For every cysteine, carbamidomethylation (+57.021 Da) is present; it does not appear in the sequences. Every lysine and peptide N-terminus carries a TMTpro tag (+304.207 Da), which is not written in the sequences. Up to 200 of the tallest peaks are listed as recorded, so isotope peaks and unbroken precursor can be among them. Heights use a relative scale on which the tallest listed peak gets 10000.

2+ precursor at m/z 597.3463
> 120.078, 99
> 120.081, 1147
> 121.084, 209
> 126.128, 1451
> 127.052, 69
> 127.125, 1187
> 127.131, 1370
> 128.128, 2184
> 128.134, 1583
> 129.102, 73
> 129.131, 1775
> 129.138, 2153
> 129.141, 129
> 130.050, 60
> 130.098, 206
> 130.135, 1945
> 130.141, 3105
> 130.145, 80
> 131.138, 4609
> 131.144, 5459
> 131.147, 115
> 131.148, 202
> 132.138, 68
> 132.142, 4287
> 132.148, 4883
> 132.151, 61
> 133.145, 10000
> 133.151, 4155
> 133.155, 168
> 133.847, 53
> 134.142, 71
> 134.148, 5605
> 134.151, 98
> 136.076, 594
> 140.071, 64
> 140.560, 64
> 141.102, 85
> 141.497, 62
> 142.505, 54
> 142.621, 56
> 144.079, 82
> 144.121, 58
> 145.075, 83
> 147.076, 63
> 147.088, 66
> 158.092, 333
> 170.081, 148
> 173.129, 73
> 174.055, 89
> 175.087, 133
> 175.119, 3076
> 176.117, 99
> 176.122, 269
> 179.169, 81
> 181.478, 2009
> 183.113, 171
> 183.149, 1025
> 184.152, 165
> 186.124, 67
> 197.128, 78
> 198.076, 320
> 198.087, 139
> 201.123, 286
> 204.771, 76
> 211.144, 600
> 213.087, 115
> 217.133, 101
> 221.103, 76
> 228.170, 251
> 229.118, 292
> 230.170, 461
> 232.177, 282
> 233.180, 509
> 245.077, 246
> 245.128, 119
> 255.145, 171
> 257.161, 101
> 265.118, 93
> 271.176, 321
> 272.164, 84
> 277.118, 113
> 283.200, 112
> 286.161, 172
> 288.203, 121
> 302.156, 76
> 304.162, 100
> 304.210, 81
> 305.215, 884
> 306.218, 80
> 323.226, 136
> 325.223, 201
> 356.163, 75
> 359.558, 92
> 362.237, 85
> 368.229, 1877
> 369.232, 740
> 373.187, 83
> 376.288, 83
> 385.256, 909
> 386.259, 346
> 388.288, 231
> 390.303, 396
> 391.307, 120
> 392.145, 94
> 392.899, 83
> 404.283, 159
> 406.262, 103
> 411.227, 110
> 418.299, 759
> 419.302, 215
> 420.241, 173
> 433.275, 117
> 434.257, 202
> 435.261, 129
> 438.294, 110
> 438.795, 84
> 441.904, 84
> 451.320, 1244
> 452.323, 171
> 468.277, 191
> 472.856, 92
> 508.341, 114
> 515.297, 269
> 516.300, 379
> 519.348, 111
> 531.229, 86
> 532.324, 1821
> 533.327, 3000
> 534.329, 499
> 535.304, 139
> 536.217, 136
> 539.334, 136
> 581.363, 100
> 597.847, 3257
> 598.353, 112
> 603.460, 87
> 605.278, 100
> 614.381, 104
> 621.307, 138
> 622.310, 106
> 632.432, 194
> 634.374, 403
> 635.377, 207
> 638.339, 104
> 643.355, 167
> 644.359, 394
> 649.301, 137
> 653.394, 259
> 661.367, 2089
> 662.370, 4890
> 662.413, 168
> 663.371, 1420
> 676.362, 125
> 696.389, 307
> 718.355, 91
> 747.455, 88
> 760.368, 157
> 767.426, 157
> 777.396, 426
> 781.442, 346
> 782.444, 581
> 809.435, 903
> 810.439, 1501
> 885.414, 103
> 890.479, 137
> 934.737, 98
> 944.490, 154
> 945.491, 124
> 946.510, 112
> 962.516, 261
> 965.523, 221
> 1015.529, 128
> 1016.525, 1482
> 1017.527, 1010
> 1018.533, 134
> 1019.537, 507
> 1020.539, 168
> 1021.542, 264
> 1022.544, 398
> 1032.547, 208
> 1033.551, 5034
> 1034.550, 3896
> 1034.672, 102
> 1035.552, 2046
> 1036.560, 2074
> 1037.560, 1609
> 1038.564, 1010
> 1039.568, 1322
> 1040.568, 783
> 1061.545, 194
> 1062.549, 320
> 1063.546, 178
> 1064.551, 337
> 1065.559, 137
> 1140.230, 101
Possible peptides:
1. IDEFPIR (98%)
Chemical formula: C49[13C]7H89N11[15N]2O15
Theoretical neutral mass: 1192.6777 Da
Intensity explained: 65%
Backbone bonds with an ion: 6 of 6
Order taken from the database: none
Fragment ions: [(120.081, "imm F"), (121.084, "imm F M+1"), (126.128, "tag reporter"), (127.125, "tag reporter"), (127.131, "tag reporter"), (128.128, "tag reporter"), (128.134, "tag reporter"), (129.131, "tag reporter"), (129.138, "tag reporter"), (129.141, "tag reporter"), (130.135, "tag reporter"), (130.141, "tag reporter"), (130.145, "tag reporter"), (131.138, "tag reporter"), (131.144, "tag reporter"), (131.147, "tag reporter"), (131.148, "tag reporter"), (132.138, "tag reporter"), (132.142, "tag reporter"), (132.148, "tag reporter"), (132.151, "tag reporter"), (133.145, "tag reporter"), (133.151, "tag reporter"), (133.155, "tag reporter"), (134.142, "tag reporter"), (134.148, "tag reporter"), (134.151, "tag reporter"), (158.092, "y(1)-NH3"), (175.119, "y(1)"), (176.122, "y(1) M+1"), (183.149, "internal PI-CO"), (184.152, "internal PI-CO M+1"), (211.144, "internal PI"), (217.133, "internal FP-CO"), (245.077, "internal DE"), (245.128, "internal FP"), (271.176, "y(2)-NH3"), (277.118, "internal EF"), (288.203, "y(2)"), (305.215, "intact tag"), (306.218, "intact tag M+1"), (368.229, "y(3)-NH3"), (369.232, "y(3)-NH3 M+1"), (385.256, "y(3)"), (386.259, "y(3) M+1"), (390.303, "a(1)"), (391.307, "a(1) M+1"), (392.145, "internal DEF"), (418.299, "b(1)"), (419.302, "b(1) M+1"), (515.297, "y(4)-NH3"), (532.324, "y(4)"), (533.327, "b(2)"), (534.329, "b(2) M+1"), (634.374, "a(3)"), (635.377, "a(3) M+1"), (643.355, "y(5)-H2O"), (644.359, "b(3)-H2O"), (661.367, "y(5)"), (662.370, "b(3)"), (663.371, "b(3) M+1"), (781.442, "a(4)"), (809.435, "b(4)")]

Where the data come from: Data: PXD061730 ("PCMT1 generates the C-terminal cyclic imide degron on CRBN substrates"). The study covers Homo sapiens and Mus musculus. Sample conditions: run type: fraction series; material: hippocampus; tmt channels: wild type and Crbn knockout mice (4 each); fraction: 4. Proteins were digested with trypsin. Mass spectrometer Orbitrap Eclipse, fragmentation HCD.